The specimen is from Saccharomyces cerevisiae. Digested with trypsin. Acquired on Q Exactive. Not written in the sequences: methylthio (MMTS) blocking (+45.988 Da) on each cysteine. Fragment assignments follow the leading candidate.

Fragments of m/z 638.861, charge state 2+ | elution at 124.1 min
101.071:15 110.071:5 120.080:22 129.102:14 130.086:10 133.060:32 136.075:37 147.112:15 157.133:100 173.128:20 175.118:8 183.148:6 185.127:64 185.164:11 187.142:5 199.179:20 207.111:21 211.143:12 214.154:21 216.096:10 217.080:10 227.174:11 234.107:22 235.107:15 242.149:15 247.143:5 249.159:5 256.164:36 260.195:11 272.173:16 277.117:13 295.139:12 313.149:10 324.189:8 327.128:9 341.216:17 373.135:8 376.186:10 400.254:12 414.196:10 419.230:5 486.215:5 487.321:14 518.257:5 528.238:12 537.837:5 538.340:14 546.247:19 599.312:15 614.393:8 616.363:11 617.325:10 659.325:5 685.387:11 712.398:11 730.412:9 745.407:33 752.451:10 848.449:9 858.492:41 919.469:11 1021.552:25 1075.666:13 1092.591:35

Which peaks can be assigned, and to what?
129.10: y1-H2O
130.09: y1-NH3
136.08: Y immonium
147.11: y1
157.13: a2
185.13: b2
199.18: int(LL-CO)
207.11: int(AY-CO)
227.17: int(LL)
235.11: int(AY)
256.16: b3
260.20: y2
341.22: int(NLL)
373.14: int(EEN)
419.23: b4
486.22: int(IEEN)
487.32: y4
616.36: y5
745.41: y6
858.49: y7
1021.55: y8
1092.59: y9

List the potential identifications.
AIAYIEENLLK
P(correct): 99%
Other candidates: none